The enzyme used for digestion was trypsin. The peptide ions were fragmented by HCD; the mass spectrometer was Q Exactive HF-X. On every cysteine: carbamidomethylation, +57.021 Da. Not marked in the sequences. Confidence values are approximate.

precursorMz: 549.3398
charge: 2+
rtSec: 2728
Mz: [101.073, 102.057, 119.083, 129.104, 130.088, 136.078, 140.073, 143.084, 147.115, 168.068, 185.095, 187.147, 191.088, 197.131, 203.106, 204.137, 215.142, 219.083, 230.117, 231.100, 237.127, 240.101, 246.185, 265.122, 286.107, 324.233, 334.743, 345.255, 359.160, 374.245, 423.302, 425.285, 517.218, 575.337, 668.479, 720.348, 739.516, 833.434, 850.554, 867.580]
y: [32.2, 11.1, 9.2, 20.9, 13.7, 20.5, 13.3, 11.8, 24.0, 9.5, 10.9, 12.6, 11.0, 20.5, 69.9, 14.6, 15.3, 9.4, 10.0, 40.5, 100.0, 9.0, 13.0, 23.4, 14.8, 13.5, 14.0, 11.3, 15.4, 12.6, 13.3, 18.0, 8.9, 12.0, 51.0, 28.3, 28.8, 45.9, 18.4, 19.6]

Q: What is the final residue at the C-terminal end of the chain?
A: K, that is, lysine.

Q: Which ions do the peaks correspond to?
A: 147.12 -> y(1) +K, 246.19 -> y(2) +V, 345.26 -> y(3) +V, 668.48 -> y(6) +PLL, 334.74 -> y(6)²⁺, 739.52 -> y(7) +A, 867.58 -> y(8) +Q, 231.10 -> b(2) +TE, 359.16 -> b(3) +Q, 129.10 -> y(1)-H2O, 130.09 -> y(1)-NH3, 850.55 -> y(8)-NH3, 203.11 -> a(2), 324.23 -> PLL internal, 423.30 -> PLLV internal, 101.07 -> imm(Q), 102.06 -> imm(E)

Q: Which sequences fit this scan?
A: TEQAPLLVVK
Estimated probability: 99%

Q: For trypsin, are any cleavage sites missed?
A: The peptide contains none.

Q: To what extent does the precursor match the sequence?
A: We calculate m/z 549.3319, so the error is +14.4 ppm.

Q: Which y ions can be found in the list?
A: y1, y2, y3, y6, y7 and y8.